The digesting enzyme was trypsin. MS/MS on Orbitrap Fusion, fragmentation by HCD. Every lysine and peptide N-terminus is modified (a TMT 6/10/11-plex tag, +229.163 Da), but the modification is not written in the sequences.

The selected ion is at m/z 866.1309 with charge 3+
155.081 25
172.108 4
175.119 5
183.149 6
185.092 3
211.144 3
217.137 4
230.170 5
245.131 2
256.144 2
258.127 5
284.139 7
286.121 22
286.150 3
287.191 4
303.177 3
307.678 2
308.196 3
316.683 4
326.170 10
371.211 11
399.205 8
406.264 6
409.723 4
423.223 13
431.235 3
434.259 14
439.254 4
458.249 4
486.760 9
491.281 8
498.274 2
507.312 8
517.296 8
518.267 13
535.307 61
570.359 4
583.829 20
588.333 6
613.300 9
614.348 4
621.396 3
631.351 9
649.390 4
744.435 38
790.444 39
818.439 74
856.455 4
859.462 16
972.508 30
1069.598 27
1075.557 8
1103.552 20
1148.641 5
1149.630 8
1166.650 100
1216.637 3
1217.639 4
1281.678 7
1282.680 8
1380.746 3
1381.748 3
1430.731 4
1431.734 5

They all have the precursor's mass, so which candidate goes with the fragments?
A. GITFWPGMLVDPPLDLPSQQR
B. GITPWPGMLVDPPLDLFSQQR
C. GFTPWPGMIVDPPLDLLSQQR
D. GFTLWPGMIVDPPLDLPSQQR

Answer: C

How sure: 0.99
Explained peaks:
- y10, 1166.650
- b5, 818.439
- b3, 535.307
- a5, 790.444
- y6, 744.435
- b7, 972.508
- y9, 1069.598
- internal PG, 155.081
- internal PGM, 286.121
- b8, 1103.552
- y10^2+, 583.829
- y7, 859.462
- b2, 434.259
- internal DPPL, 423.223
- y4, 518.267
- internal PLD, 326.170
- y5, 631.351
- internal PGMIVD, 613.300
- internal PGMI, 399.205
- b3-18, 517.296
- a3, 507.312
- y10-17, 1149.630
- a8, 1075.557
- y11 isotope, 1282.680
- y11, 1281.678
- internal PW, 284.139
- a2, 406.264
- internal PL-28, 183.149
- y10-18, 1148.641
- y1, 175.119
- b11 isotope, 1431.734
- tag ion, 230.170
- internal PPLDLL, 649.390
- internal PLDL, 439.254
- b4-18, 614.348
- b11, 1430.731
- b1, 287.191
- b9 isotope, 1217.639
- internal MI-28, 217.137
- b9, 1216.637
- y12 isotope, 1381.748
- y3, 431.235
- internal PL, 211.144
- y12, 1380.746
- y2, 303.177
- internal PPL, 308.196
- y2-17, 286.150
- internal PGMIV, 498.274
- internal MI, 245.131
- internal PW-28, 256.144